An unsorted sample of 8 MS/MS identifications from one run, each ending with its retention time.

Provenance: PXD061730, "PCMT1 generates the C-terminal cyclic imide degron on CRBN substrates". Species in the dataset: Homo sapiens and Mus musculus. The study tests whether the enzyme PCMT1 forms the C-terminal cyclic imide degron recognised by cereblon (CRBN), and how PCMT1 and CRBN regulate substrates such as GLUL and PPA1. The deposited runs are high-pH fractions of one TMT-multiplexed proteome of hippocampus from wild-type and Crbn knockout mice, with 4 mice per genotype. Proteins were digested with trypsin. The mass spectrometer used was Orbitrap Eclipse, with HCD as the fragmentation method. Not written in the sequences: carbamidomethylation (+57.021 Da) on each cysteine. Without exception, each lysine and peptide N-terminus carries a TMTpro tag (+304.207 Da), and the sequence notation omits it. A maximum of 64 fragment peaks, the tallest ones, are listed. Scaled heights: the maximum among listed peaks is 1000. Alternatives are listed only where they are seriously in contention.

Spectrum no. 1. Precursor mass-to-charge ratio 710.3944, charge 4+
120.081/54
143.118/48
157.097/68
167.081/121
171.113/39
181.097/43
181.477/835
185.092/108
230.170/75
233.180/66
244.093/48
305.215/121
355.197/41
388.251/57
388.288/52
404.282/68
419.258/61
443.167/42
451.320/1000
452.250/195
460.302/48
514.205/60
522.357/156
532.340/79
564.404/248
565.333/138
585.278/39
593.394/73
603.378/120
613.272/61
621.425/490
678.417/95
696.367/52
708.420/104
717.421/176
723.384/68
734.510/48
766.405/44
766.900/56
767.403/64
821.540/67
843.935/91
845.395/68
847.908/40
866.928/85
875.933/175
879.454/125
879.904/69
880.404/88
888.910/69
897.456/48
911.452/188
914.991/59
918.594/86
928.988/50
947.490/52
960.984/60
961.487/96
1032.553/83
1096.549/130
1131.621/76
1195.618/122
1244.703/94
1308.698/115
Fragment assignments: y1 +K at 451.320, y2 +L at 564.404, y3 +G at 621.425, y4 +L at 734.510, y5 +S at 821.540, y6 +P at 918.594, b1 +M[Oxidation] at 452.250, b2 +L at 565.333, b3 +I at 678.417, b7 at 1096.549, b8 +V at 1195.618, b9 +L at 1308.698, b10^2 +H at 723.384, b11^2 +S at 766.900, b12^2 +W[Dioxidation] at 875.933, b13^2 +A at 911.452, b14^2 +V at 960.984, b7-CH4SO at 1032.553, b8-CH4SO at 1131.621, b9-CH4SO at 1244.703, b12-H2O^2 at 866.928, internal-AV-CO at 143.118, internal-PS-CO at 157.097, internal-PS-H2O at 167.081, internal-AV at 171.113, internal-PS at 185.092, internal-AVPS at 355.197, internal-HSW[Dioxidation] at 443.167, internal-HSW[Dioxidation]A at 514.205, whole tag at 305.215, b11^2 13C at 767.403, b14^2 13C at 961.487
Interpretation: M[Oxidation]LISSEDVLHSW[Dioxidation]AVPSLGLK
Confidence: 90%
Not ruled out: none
Elution time: 179.9 minutes

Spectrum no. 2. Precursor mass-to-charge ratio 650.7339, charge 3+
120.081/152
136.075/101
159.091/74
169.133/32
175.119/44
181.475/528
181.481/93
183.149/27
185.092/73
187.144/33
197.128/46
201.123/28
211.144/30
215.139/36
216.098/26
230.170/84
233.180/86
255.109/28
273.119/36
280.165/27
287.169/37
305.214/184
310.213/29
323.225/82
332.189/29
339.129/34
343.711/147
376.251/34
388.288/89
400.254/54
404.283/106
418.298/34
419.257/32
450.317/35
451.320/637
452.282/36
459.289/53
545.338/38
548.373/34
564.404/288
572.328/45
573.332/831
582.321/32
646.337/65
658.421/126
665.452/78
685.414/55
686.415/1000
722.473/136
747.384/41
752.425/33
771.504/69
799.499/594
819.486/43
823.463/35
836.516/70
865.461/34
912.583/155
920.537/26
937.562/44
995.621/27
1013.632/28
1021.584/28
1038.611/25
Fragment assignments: y1 +K at 451.320, y2 +L at 564.404, y3 +T at 665.452, y4 +G at 722.473, y5 +N at 836.516, y6 +T at 937.562, y7 +T at 1038.611, b2 +PG at 459.289, b3 +N at 573.332, b4 +L at 686.415, b5 +L at 799.499, b6 +L at 912.583, b7 +T at 1013.632, y5-NH3 at 819.486, y6-NH3 at 920.537, y7-NH3 at 1021.584, b7-H2O at 995.621, a3 at 545.338, a4 at 658.421, a5 at 771.504, internal-LT-CO at 187.144, internal-LT-H2O at 197.128, internal-LT at 215.139, internal-TN at 216.098, internal-TNG-H2O at 255.109, internal-TNG at 273.119, whole tag at 305.214
Interpretation: PGNLLLTTNGTLK
Confidence: 99%
Not ruled out: none
Elution time: 128.2 minutes

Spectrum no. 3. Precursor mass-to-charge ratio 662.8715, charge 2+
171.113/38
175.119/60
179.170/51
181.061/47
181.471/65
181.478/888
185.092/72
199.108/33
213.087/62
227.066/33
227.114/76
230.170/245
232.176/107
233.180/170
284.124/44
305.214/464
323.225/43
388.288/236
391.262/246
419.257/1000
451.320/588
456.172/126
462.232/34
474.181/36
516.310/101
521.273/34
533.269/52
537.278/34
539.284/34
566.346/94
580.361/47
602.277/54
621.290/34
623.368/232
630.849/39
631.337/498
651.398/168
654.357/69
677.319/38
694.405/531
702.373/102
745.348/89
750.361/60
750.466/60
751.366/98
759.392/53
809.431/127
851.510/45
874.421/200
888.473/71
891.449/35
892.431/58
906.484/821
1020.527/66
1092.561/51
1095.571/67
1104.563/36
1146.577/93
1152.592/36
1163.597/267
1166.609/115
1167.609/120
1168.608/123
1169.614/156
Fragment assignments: y1 +K at 451.320, y2 +D at 566.346, y3 +G at 623.368, y4 +A at 694.405, y5 +N[Deamidated] at 809.431, y6 +P at 906.484, b1 +N at 419.257, b2 +P at 516.310, b3 +N[Deamidated] at 631.337, b4 +A at 702.373, b5 +G at 759.392, b6 +D at 874.421, y6-H2O at 888.473, a1 at 391.262, prec-NH3^2 at 654.357, internal-PN[Deamidated]-CO at 185.092, internal-PN[Deamidated] at 213.087, internal-PN[Deamidated]A at 284.124, internal-PN[Deamidated]AGD at 456.172, whole tag at 305.214
Interpretation: NPN[Deamidated]AGDK
Confidence: 99%
Not ruled out: none
Elution time: 57.4 minutes

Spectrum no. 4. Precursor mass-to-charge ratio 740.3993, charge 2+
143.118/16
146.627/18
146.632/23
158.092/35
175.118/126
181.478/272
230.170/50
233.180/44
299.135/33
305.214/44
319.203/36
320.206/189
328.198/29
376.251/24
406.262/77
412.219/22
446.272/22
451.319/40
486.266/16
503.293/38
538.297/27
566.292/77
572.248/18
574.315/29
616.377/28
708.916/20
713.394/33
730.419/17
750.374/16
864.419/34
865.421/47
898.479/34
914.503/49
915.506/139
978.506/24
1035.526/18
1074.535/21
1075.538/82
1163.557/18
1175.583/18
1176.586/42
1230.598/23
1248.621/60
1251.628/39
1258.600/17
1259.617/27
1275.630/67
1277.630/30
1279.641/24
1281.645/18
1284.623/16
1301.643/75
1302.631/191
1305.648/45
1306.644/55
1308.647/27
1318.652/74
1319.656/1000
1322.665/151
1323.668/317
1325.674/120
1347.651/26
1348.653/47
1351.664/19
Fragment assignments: y1 +R at 175.118, y4 +TGL at 446.272, y5 +G at 503.293, y6 +L at 616.377, y7 +N at 730.419, y9 +PS at 914.503, y10 +C at 1074.535, b1 +T at 406.262, b2 +C at 566.292, b4 +PS at 750.374, b5 +N at 864.419, y1-NH3 at 158.092, y3-NH3 at 328.198, y5-NH3 at 486.266, y7-NH3 at 713.394, a2 at 538.297, whole tag at 305.214
Interpretation: TCPSNLGTGLR
Confidence: 99%
Not ruled out: none
Elution time: 76.9 minutes

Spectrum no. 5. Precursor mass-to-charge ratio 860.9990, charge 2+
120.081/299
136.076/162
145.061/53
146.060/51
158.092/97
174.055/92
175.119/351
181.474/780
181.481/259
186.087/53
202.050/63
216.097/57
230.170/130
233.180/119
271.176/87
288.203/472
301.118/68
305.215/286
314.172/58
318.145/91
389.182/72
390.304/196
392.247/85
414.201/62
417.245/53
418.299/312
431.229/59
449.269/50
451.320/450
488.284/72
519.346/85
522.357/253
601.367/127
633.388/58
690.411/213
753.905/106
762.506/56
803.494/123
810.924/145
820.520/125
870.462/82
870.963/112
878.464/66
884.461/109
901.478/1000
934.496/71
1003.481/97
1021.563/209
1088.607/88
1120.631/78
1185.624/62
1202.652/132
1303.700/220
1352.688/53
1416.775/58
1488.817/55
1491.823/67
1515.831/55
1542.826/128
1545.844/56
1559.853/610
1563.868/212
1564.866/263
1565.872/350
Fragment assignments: y1 +R at 175.119, y2 +L at 288.203, y3 +E at 417.245, y4 +A at 488.284, y5 +L at 601.367, y9 at 1088.607, y10 +N at 1202.652, y11 +T at 1303.700, b1 +L at 418.299, b2 +T at 519.346, b3 +N at 633.388, b4 +G at 690.411, b5 +I at 803.494, b6 +W[Dioxidation] at 1021.563, b7 +V at 1120.631, y1-NH3 at 158.092, y2-NH3 at 271.176, y7-NH3 at 901.478, y10-NH3 at 1185.624, b10-NH3 at 1416.775, a1 at 390.304, internal-LAE at 314.172, internal-GIW[Dioxidation] at 389.182, internal-IW[Dioxidation]V at 431.229, whole tag at 305.215
Interpretation: LTNGIW[Dioxidation]VLAELR
Confidence: 90%
Not ruled out: none
Elution time: 157.4 minutes

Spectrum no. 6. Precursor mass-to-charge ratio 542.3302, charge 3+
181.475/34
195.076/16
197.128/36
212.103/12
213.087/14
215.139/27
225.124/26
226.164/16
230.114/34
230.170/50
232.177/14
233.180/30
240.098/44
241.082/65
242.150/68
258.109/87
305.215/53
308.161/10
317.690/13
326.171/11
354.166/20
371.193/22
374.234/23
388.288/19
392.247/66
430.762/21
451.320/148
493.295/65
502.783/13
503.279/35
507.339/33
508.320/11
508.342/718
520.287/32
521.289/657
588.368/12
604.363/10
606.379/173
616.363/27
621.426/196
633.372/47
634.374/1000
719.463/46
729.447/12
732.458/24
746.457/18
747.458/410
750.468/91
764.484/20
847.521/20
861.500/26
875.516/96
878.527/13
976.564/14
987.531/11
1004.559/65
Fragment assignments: y1 +K at 451.320, y1^2 at 226.164, y2 +G at 508.342, y3 +L at 621.426, y4 +E at 750.468, y5 +Q at 878.527, b1 +S at 392.247, b2 +E at 521.289, b3 +I at 634.374, b4 +L at 747.458, b5 +Q at 875.516, b6 +E at 1004.559, y4-H2O at 732.458, y5-NH3 at 861.500, y5-H2O^2 at 430.762, b2-H2O at 503.279, b3-H2O at 616.363, b4-H2O at 729.447, b6-NH3 at 987.531, a2 at 493.295, a3 at 606.379, a4 at 719.463, a5 at 847.521, a6 at 976.564, internal-QE-CO at 230.114, internal-QE-H2O at 240.098, internal-LQ at 242.150, internal-QE at 258.109, internal-LQE at 371.193, whole tag at 305.215
Interpretation: SEILQELGK
Confidence: 99%
Not ruled out: none
Elution time: 125.3 minutes

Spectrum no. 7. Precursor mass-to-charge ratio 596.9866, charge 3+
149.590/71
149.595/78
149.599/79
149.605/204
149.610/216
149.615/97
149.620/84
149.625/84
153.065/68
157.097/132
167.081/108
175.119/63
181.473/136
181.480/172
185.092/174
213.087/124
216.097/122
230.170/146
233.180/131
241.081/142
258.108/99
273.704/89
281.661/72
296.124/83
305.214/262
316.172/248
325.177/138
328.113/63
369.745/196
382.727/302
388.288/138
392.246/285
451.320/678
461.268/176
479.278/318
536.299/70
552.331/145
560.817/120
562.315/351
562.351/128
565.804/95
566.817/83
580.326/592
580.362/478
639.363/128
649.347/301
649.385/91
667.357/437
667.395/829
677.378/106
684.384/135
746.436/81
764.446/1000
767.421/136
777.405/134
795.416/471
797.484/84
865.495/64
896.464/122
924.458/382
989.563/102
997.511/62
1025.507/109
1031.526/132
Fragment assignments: y1 +K at 451.320, y2 +E at 580.362, y3 +S at 667.395, y4 +P at 764.446, y4^2 at 382.727, y5 +T at 865.495, b1 +S at 392.246, b2 +S at 479.278, b3 +T at 580.326, b4 +S at 667.357, b5 +Q at 795.416, b6 +E at 924.458, b7 +T at 1025.507, y2-H2O at 562.351, y3-H2O at 649.385, y4-H2O at 746.436, b2-H2O at 461.268, b3-H2O at 562.315, b4-H2O at 649.347, b5-H2O at 777.405, a3 at 552.331, a4 at 639.363, a5 at 767.421, a6 at 896.464, a7 at 997.511, internal-PS-CO at 157.097, internal-PS-H2O at 167.081, internal-PS at 185.092, internal-SQ at 216.097, internal-QE at 258.108, whole tag at 305.214
Interpretation: SSTSQETPSEK
Confidence: 99%
Not ruled out: none
Elution time: 57.5 minutes

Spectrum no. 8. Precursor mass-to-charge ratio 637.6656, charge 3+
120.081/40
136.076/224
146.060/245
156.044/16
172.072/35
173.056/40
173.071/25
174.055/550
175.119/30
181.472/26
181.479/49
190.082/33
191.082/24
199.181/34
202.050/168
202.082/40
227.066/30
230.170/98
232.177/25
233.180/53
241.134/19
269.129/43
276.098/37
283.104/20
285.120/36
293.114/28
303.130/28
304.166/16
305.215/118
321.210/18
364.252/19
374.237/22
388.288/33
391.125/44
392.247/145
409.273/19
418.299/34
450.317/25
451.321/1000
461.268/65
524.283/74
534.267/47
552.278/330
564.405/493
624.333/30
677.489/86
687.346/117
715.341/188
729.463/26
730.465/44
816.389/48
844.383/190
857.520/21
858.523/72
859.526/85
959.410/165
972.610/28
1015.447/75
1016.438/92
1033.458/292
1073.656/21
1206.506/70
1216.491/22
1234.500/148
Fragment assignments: y1 +K at 451.321, y2 +I at 564.405, y3 +L at 677.489, b1 +S at 392.247, b2 +C at 552.278, b3 +Y at 715.341, b4 +E at 844.383, b5 +D at 959.410, b6 +G at 1016.438, b7 +W[Dioxidation] at 1234.500, b2-H2O at 534.267, b7-H2O at 1216.491, a1 at 364.252, a2 at 524.283, a3 at 687.346, a4 at 816.389, a7 at 1206.506, internal-DG at 173.056, internal-GW[Dioxidation] at 276.098, internal-YE at 293.114, internal-DGW[Dioxidation] at 391.125, Imm-Y at 136.076, whole tag at 305.215
Interpretation: SCYEDGW[Dioxidation]LIK
Confidence: 90%
Not ruled out: none
Elution time: 113.4 minutes